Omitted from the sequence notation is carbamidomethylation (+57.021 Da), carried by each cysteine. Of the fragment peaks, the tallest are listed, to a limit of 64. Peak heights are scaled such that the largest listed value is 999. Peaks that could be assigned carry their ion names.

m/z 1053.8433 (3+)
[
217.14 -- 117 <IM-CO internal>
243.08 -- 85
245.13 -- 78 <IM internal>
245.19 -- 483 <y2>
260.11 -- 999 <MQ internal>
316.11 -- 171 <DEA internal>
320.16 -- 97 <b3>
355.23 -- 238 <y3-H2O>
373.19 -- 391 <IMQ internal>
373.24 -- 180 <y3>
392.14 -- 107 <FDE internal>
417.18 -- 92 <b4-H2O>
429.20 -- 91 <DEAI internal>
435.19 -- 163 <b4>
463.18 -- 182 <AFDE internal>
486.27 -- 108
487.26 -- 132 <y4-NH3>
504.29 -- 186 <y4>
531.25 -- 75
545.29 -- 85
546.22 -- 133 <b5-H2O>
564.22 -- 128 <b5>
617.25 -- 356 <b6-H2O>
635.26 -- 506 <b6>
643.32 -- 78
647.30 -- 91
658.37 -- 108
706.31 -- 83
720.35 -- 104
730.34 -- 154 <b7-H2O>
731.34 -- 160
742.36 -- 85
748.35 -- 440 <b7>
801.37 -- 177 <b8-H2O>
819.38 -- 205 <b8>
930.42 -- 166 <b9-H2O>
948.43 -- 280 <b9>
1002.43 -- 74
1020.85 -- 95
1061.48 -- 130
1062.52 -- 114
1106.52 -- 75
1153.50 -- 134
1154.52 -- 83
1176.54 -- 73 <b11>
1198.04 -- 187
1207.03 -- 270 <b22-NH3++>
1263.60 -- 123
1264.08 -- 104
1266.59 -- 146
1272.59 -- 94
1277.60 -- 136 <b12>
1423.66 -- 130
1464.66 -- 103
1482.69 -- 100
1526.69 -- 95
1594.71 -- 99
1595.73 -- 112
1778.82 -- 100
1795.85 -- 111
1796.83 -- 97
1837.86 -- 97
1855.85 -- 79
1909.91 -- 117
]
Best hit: TAFDEAIAELDTLNEDSYKDSTLIMQLL - highly likely
PTMs: none | Formula: C138H219N31O51S | Monoisotopic mass: 3158.5217 Da | Precursor error: -4.3 ppm | Matched intensity: 65% | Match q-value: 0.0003 | Precursor neutral mass: 3158.508 Da | Termini: one end was not made by the enzyme

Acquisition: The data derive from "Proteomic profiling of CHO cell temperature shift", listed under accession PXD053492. Organism: Cricetulus griseus. Experimental condition: strain: CHO-K1 (monoclonal antibody producing); material: cells; medium: SFM-II; treatment: temperature shift to 31 °C. The enzyme used for digestion was trypsin. Data were collected with HCD fragmentation on Orbitrap Eclipse.